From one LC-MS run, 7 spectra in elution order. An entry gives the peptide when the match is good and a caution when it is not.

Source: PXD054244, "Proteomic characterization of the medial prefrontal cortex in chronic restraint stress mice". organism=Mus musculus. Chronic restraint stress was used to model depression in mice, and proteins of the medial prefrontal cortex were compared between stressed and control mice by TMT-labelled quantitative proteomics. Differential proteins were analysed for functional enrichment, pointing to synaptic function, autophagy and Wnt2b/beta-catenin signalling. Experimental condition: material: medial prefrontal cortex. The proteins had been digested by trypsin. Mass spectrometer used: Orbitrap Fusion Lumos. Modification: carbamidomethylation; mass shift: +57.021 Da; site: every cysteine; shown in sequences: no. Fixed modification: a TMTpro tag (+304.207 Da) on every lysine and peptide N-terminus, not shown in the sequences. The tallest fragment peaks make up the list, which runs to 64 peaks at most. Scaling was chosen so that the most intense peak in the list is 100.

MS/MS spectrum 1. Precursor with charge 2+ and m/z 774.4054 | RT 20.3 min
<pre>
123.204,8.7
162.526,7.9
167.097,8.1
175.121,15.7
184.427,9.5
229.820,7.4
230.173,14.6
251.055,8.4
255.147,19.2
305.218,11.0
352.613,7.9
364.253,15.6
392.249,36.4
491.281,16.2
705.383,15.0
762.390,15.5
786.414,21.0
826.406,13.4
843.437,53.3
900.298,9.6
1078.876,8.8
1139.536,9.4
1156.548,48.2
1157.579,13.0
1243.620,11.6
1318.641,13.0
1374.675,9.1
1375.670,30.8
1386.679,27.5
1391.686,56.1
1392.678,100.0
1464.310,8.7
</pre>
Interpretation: SPSEGPGATTSPR (confidence 0.90)
Intensity explained: 42%
Fragment ions:
175.121 y1
786.414 y8
843.437 y9
1156.548 y12
392.249 b1
705.383 b4
762.390 b5
255.147 y2-NH3
826.406 y9-NH3
1139.536 y12-NH3
364.253 a1
305.218 intact tag

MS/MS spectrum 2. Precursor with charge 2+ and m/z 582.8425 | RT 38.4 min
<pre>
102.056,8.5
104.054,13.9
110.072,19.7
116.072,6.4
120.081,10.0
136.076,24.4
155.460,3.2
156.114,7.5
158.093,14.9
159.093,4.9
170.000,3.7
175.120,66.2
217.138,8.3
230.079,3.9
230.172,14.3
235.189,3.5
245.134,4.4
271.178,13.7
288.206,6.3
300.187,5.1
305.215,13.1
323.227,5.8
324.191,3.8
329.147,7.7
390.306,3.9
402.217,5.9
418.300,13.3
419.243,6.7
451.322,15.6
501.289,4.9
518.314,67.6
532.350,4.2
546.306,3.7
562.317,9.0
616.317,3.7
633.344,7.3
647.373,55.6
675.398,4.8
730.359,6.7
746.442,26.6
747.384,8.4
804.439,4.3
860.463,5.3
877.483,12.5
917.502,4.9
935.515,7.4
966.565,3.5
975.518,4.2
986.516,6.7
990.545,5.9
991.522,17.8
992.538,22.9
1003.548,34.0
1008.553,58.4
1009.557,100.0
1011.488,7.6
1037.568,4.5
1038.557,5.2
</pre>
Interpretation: LNDVMLR (confidence 0.99)
Intensity explained: 47%
Fragment ions:
175.120 y1
288.206 y2
419.243 y3
518.314 y4
633.344 y5
747.384 y6
418.300 b1
532.350 b2
647.373 b3
746.442 b4
877.483 b5
158.093 y1-NH3
271.178 y2-NH3
402.217 y3-NH3
501.289 y4-NH3
616.317 y5-NH3
730.359 y6-NH3
860.463 b5-NH3
390.306 a1
217.138 ML-CO internal
230.079 ND internal
245.134 ML internal
329.147 NDV internal
104.054 immonium M
305.215 intact tag

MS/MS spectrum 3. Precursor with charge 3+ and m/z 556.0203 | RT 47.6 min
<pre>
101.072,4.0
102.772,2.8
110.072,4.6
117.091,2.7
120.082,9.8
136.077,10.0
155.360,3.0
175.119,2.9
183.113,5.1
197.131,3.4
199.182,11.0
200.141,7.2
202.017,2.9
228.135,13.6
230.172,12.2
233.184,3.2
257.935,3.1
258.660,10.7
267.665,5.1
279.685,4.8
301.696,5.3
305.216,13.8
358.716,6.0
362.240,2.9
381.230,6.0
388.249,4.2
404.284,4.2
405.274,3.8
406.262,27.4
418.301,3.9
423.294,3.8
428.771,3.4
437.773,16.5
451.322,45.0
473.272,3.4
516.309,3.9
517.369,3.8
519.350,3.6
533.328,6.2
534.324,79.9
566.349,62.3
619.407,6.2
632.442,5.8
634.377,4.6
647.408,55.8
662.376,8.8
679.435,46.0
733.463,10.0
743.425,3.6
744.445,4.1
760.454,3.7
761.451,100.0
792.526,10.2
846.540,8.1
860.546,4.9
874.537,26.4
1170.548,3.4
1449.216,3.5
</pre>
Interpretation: TQLNLLLDK (confidence 0.99)
Intensity explained: 70%
Fragment ions:
451.322 y1
566.349 y2
679.435 y3
792.526 y4
406.262 b1
534.324 b2
647.408 b3
761.451 b4
874.537 b5
388.249 y4-NH3^2
516.309 b2-H2O
619.407 a3
846.540 a5
200.141 LN-CO internal
228.135 LN internal
101.072 immonium Q
305.216 intact tag

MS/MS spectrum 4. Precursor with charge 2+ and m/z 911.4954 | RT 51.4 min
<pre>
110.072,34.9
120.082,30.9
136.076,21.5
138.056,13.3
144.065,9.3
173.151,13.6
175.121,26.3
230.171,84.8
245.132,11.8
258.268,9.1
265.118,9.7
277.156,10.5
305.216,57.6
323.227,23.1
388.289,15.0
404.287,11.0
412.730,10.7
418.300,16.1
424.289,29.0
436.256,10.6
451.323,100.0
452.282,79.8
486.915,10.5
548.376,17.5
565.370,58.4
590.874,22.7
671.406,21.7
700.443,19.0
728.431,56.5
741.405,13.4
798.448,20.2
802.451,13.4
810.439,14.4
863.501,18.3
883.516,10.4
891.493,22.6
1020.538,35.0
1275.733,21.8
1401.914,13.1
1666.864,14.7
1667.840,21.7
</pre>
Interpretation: FLYYEMGYK (confidence 0.99)
Intensity explained: 54%
Fragment ions:
451.323 y1
671.406 y3
802.451 y4
452.282 b1
565.370 b2
728.431 b3
891.493 b4
1020.538 b5
424.289 a1
700.443 a3
863.501 a4
277.156 LY internal
120.082 immonium F
136.076 immonium Y
305.216 intact tag

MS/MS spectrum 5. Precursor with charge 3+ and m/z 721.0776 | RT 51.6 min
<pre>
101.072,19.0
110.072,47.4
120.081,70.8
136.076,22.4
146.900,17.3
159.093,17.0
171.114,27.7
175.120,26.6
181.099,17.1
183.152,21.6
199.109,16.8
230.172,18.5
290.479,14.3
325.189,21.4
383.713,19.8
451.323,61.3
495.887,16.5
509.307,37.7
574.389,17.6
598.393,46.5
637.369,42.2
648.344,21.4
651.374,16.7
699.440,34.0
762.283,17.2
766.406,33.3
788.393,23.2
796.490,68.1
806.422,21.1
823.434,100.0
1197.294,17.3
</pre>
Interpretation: GFQEGPLNFAPTFK (confidence 0.90)
Intensity explained: 63%
Fragment ions:
451.323 y1
598.393 y2
699.440 y3
796.490 y4
509.307 b2
637.369 b3
766.406 b4
823.434 b5
171.114 PT-CO internal
181.099 PT-H2O internal
199.109 PT internal
325.189 PLN internal
101.072 immonium Q
120.081 immonium F

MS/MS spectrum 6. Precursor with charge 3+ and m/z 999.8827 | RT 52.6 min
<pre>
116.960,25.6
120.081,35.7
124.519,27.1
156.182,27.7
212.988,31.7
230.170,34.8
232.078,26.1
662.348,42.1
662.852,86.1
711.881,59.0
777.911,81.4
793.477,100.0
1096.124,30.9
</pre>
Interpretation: FSRDDVIGEVMVPLAGVDPSTGK (confidence 0.60)
Fragment ions:
793.477 y5
662.348 b9^2
711.881 b10^2
120.081 immonium F

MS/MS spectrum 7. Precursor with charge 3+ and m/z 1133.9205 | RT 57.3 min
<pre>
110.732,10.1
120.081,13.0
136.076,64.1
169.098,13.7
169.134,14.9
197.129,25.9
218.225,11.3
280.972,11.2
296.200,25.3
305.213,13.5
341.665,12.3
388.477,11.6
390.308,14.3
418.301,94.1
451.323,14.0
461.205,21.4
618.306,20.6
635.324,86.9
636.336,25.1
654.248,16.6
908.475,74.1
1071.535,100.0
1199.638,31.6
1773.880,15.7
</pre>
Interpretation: IPYDDYPVVFLPAYENPPAWIPPHER (confidence 0.60)
Fragment ions:
635.324 y5
1199.638 y10
1773.880 y15
418.301 b1
908.475 b5
1071.535 b6
618.306 y5-NH3
390.308 a1
169.098 PA internal
169.134 PV-CO internal
197.129 PV internal
296.200 PVV internal
461.205 PAYE internal
654.248 PYDDY internal
120.081 immonium F
136.076 immonium Y
305.213 intact tag